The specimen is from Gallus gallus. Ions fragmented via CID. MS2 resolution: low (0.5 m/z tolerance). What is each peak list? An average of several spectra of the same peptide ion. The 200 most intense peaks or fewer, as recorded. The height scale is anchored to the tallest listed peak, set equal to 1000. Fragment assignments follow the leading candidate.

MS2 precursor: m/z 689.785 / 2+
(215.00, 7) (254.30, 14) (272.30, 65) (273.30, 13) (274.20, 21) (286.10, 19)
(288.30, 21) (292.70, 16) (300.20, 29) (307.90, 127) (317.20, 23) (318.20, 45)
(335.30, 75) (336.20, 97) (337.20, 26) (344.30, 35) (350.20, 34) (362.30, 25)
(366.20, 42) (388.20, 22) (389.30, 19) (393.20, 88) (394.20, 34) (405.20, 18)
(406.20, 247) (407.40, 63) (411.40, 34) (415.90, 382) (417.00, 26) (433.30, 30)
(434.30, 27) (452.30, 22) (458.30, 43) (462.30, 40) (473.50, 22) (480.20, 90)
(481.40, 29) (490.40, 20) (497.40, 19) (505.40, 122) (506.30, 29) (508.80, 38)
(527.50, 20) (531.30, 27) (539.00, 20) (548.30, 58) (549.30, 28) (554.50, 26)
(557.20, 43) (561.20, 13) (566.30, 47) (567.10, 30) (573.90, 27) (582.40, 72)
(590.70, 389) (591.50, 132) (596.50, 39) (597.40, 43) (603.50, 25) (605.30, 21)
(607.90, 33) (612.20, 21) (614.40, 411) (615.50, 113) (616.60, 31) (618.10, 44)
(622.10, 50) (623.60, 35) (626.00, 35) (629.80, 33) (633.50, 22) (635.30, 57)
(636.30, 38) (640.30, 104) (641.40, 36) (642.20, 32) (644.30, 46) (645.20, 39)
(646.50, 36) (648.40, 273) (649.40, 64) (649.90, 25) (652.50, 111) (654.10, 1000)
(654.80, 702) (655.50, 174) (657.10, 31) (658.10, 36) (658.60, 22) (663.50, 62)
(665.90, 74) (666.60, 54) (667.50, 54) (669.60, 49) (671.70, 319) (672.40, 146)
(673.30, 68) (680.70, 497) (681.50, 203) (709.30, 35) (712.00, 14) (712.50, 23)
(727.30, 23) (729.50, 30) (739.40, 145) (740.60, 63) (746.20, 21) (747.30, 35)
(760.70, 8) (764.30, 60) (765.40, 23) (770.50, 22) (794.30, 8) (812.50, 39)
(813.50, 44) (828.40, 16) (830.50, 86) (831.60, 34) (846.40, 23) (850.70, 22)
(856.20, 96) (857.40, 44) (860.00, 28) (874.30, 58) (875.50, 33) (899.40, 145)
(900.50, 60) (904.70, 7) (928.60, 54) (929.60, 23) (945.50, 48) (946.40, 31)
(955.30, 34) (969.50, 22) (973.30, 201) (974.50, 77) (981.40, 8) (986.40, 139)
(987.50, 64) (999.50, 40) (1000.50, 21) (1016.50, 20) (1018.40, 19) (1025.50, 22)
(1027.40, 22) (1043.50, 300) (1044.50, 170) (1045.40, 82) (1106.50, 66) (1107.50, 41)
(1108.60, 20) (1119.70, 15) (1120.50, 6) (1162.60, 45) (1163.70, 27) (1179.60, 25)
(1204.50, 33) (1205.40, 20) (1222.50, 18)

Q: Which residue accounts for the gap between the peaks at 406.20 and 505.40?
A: A difference of 99.20 is observed; it matches valine (V), residue mass 99.07.

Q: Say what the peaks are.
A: 335.30: y2 +C(cam)R, 406.20: y3 +A, 505.40: y4 +V, 652.50: y5 +F, 739.40: y6 +S, 899.40: y7 +C(cam), 986.40: y8 +S, 1043.50: y9 +G, 590.70: y10(2+) +H, 336.20: b3 +Q(pyro)SH, 393.20: b4 +G, 480.20: b5 +S, 640.30: b6 +C(cam), 727.30: b7 +S, 874.30: b8 +F, 973.30: b9 +V, 1044.50: b10 +A, 1204.50: b11 +C(cam), 317.20: y2-18, 388.20: y3-18, 1025.50: y9-18, 462.30: b5-18, 709.30: b7-18, 1027.40: b10-17, 680.70: parent-18(2+), 407.40: y3 M+1, 481.40: b5 M+1, 506.30: y4 M+1, 641.40: b6 M+1, 740.60: y6 M+1, 900.50: y7 M+1, 987.50: y8 M+1, 1045.40: b10 M+1, 1205.40: b11 M+1

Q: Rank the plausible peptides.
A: Q(pyro)SHGSC(cam)SFVAC(cam)R
Conf.: very strong